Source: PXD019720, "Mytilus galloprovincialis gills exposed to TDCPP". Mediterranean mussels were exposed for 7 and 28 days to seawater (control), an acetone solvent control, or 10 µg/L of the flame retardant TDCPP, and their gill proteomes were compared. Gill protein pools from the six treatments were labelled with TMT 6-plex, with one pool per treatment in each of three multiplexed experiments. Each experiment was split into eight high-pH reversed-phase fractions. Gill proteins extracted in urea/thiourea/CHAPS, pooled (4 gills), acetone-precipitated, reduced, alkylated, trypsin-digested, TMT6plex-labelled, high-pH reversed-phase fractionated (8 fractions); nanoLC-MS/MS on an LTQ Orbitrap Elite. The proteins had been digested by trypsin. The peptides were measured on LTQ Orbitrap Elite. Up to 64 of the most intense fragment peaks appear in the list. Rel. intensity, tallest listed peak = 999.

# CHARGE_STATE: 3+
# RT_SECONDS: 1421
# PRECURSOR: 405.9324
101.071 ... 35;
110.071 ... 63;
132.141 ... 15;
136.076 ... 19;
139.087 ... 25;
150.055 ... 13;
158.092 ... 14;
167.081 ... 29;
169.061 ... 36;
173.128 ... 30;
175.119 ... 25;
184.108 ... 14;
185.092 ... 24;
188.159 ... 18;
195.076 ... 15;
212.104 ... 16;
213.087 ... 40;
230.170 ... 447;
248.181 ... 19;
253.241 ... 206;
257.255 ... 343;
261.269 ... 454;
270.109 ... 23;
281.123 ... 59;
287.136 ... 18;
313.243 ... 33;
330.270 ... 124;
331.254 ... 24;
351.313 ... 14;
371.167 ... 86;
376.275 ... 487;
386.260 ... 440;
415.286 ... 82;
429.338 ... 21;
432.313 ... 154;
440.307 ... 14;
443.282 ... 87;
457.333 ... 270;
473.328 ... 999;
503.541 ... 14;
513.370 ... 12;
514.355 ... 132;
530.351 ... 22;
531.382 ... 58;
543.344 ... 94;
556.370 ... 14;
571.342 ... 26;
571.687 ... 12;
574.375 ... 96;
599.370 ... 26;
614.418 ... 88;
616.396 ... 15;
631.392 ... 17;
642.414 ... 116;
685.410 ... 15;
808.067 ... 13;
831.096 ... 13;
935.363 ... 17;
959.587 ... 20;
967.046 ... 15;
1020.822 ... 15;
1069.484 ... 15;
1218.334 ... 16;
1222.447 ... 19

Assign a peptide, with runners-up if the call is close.
  VK[+229.1629]GQTPK[+229.1629] (98%)

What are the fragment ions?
{"101.071": "Imm-Q", "230.170": "whole tag", "287.136": "int. GQT", "376.275": "y1", "429.338": "a2", "440.307": "b2-NH3", "457.333": "b2", "473.328": "y2", "514.355": "b3", "543.344": "int. K[+229.1629]GQ", "556.370": "y3-H2O", "574.375": "y3", "614.418": "a4", "642.414": "b4", "685.410": "y4-NH3"}

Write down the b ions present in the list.
b2, b3 and b4.

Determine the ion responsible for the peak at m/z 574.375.
At m/z 574.375 the ion is y3, which denotes the last 3 residues (TPK), charge 1+.

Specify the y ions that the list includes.
y1, y2 and y3.